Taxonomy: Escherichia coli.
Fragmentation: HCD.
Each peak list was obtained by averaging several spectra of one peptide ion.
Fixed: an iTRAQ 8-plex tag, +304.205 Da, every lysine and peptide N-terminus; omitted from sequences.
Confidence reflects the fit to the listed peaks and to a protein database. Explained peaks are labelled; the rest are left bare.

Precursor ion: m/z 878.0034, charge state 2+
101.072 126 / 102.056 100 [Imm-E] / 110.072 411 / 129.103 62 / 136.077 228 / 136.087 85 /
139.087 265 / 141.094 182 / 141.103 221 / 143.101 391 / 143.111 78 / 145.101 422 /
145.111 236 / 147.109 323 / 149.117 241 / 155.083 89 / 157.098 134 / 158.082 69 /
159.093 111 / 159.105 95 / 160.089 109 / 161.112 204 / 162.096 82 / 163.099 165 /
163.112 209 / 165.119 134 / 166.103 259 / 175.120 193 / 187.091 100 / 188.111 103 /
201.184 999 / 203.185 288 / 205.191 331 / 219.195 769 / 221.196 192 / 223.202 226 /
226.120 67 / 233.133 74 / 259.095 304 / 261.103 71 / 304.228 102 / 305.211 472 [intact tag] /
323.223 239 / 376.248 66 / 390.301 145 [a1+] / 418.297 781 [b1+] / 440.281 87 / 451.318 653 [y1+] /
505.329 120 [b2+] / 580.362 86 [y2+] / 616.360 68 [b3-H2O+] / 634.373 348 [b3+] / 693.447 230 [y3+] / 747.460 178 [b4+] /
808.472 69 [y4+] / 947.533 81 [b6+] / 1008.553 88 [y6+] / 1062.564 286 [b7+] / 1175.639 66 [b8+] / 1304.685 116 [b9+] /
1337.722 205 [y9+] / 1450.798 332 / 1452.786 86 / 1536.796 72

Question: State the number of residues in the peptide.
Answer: A total of 10 residues.

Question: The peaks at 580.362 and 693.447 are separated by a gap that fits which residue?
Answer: Observed difference: 113.085. Matching residue: leucine or isoleucine (L/I). Residue mass: 113.084.

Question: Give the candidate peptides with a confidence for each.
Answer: {"ISEIEADLEK": "99%"}

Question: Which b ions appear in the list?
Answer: b1, b2, b3, b4, b6, b7, b8 and b9.

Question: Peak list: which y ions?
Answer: y1, y2, y3, y4, y6 and y9.